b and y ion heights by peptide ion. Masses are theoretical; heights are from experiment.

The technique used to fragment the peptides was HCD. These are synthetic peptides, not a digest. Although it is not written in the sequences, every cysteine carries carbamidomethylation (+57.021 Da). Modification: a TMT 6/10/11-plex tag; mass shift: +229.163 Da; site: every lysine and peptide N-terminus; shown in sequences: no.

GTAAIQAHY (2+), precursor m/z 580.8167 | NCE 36
182.081;1% y1
287.192;2% b1
319.140;42% y2
388.239;5% b2
390.177;7% y3
459.276;20% b3
490.280;4% b8^2
518.236;2% y4
530.314;100% b4
643.398;74% b5
771.456;97% b6
842.493;63% b7

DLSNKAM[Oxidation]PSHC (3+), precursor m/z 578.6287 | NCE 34
179.048;54% y1
316.107;56% y2
345.197;25% b1
403.139;9% y3
458.281;6% b2
500.192;25% y4
508.811;49% b5^2
544.329;100% b6^2
617.847;71% b7^2
659.356;5% b4
666.373;3% b8^2
709.889;28% b9^2
778.419;2% b10^2

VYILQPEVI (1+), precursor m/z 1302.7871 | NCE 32
231.170;4% y2
329.239;56% b1
457.266;10% y4
492.302;93% b2
585.324;2% y5
605.386;100% b3
718.470;91% b4
846.529;80% b5
1072.624;3% b7

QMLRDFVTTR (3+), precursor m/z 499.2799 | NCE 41
120.081;47% immonium F
175.119;92% y1
276.167;15% y2
358.229;100% b1
377.214;42% y3
379.731;14% b4^2
437.244;71% b5^2
476.283;40% y4
489.269;92% b2
504.285;8% y8^2
510.779;45% b6^2
560.313;19% b7^2
569.805;15% y9^2
602.353;40% b3
610.837;9% b8^2
623.351;74% y5
738.378;50% y6
1020.550;7% b6

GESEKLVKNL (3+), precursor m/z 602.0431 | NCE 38
416.234;67% b2
495.287;67% b5^2
551.829;67% b6^2
586.910;67% y6^2
601.363;100% b7^2
603.403;100% y3
632.309;33% b4
694.948;33% y8^2

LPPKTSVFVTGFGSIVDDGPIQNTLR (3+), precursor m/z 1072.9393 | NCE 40
175.119;15% y1
288.203;3% y2
343.254;60% b1
389.251;3% y3
440.307;3% b2
447.812;2% b4^2
498.336;3% b5^2
503.294;5% y4
541.852;18% b6^2
591.387;16% b7^2
631.352;4% y5
664.921;26% b8^2
714.455;11% b9^2
764.979;7% b10^2
793.490;9% b11^2
841.489;7% y7
867.024;2% b12^2
895.534;4% b13^2
898.510;100% y8
939.050;5% b14^2
1013.537;30% y9
1128.564;13% y10
1181.766;3% b7
1227.633;14% y11
1328.834;3% b8
1340.717;4% y12
1427.749;2% y13
1437.782;3% y25^2
1484.770;5% y14
1688.860;2% y16
1789.908;3% y17

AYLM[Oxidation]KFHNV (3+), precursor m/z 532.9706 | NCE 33
232.129;27% y2
301.207;4% b1
369.188;30% y3
464.271;15% b2
516.257;4% y4
541.328;69% b5^2
577.355;19% b3
614.862;100% b6^2
683.391;31% b7^2

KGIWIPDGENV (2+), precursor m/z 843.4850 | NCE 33
232.129;10% y2
418.193;1% y4
528.852;100% b5^2
533.220;1% y5
577.379;2% b6^2
587.428;9% b1
630.273;59% y6
634.892;66% b7^2
644.450;6% b2
663.403;6% b8^2
727.924;24% b9^2
743.357;4% y7
757.534;19% b3
784.945;19% b10^2
943.613;41% b4
1056.697;45% b5
1268.777;2% b7
1325.798;1% b8
1454.841;2% b9

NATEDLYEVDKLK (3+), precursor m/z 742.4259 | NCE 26
344.213;7% b1
376.276;16% y1
415.250;6% b2
423.812;100% y3^2
481.326;8% y4^2
489.360;9% y2
516.298;3% b3
530.860;24% y5^2
595.381;4% y6^2
645.341;4% b4
733.455;44% y8^2
760.367;34% b5
790.969;5% y9^2
846.618;3% y3
855.490;3% y10^2
868.959;10% b11^2
873.452;9% b6
906.014;7% y11^2
925.501;17% b12^2
941.532;12% y12^2
961.645;5% y4
1165.557;11% b8
1189.756;3% y6
1264.626;3% b9
1379.653;24% b10

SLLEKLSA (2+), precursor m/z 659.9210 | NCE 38
177.087;3% y2
317.202;89% b1
430.286;74% b2
515.339;100% b5^2
543.370;69% b3
571.881;97% b6^2
615.397;76% b7^2
647.429;56% y4
672.413;74% b4
776.472;61% y5
889.556;47% y6
1002.640;26% y7

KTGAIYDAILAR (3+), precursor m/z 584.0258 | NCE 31
175.119;39% y1
246.156;3% y2
294.218;8% b1^2
344.742;5% b2^2
359.240;5% y3
373.252;8% b3^2
408.771;25% b4^2
465.313;35% b5^2
472.324;4% y4
543.361;54% y5
546.845;13% b6^2
604.358;100% b7^2
639.877;61% b8^2
658.388;12% y6
696.419;53% b9^2
752.961;20% b10^2
788.479;9% b11^2
816.534;3% b4
821.452;23% y7
934.536;9% y8
1005.573;3% y9
1062.594;5% y10
1163.642;7% y11

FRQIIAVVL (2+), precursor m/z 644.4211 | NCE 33
132.102;3% y1
231.170;14% y2
387.745;3% b4^2
444.287;10% b5^2
479.805;51% b6^2
529.340;100% b7^2
578.874;71% b8^2
774.482;1% b4
887.566;4% b5
958.604;12% b6
1057.672;19% b7
1156.740;3% b8